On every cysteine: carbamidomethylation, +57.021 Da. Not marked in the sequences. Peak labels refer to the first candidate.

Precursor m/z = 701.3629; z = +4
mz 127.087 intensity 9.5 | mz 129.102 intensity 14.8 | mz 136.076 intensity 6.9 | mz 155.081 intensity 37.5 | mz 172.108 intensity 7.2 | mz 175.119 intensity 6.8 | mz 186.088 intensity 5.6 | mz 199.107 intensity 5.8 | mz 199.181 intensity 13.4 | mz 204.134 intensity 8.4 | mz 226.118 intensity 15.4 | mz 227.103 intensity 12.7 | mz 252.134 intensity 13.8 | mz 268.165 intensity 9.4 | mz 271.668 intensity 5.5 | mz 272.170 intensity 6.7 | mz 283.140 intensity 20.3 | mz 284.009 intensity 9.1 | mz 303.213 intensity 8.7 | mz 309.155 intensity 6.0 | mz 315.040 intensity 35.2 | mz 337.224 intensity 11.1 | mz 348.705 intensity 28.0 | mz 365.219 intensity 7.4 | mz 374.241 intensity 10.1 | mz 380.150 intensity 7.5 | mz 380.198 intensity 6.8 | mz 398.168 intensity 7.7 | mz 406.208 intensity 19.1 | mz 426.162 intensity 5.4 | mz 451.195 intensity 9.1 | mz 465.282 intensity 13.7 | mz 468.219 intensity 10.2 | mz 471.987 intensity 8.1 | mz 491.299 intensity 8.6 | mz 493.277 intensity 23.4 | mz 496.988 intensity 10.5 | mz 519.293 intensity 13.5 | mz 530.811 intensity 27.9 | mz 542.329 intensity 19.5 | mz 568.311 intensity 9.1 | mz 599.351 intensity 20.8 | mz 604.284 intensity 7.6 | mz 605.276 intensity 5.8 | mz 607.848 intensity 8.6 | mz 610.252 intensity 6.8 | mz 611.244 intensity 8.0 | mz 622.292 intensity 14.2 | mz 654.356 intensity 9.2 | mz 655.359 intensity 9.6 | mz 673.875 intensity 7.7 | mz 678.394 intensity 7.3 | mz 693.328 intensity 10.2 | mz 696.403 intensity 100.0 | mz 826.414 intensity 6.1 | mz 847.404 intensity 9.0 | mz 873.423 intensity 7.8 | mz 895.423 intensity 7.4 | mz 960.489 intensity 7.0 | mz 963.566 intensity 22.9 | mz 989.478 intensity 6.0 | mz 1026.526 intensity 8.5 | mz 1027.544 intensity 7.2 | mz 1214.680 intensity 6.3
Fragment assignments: y1-H2O at 129.10, int(GGA) at 186.09, y2 at 204.13, int(PGA) at 226.12, int(PGP) at 252.13, int(PGL) at 268.17, y6(2+) at 271.67, y6(2+) 13C at 272.17, int(GQP) at 283.14, int(GPPG) at 309.16, y8(2+) at 348.71, int(PGLP) at 365.22, y4 at 374.24, int(PGPPG) at 406.21, b5-NH3 at 426.16, int(PGQGGA) at 468.22, int(PGLPGA) at 493.28, int(PGPPGL) at 519.29, y12(2+) at 530.81, y6 at 542.33, y7 at 599.35, y14(2+) at 607.85, b7-H2O at 610.25, b7-NH3 at 611.24, y8 at 696.40, b10 at 895.42, y11 at 963.57, y14 at 1214.68
Candidates:
- GDNGVGQPGLPGAPGQGGAPGPPGLPGPAGLGK via the M+1 peak	good, 85%
Molecular formula: C122H193N37O39; Calculated mass: 2800.4256 Da; Intensity explained: 55%; Protein match: Collagen alpha-2(VIII) chain (COL8A2, P25067); Position in protein: 206-238; Protein's organism: Homo sapiens

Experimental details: Sample: Homo sapiens. Digestion was done with trypsin. The experiment used HCD for fragmentation.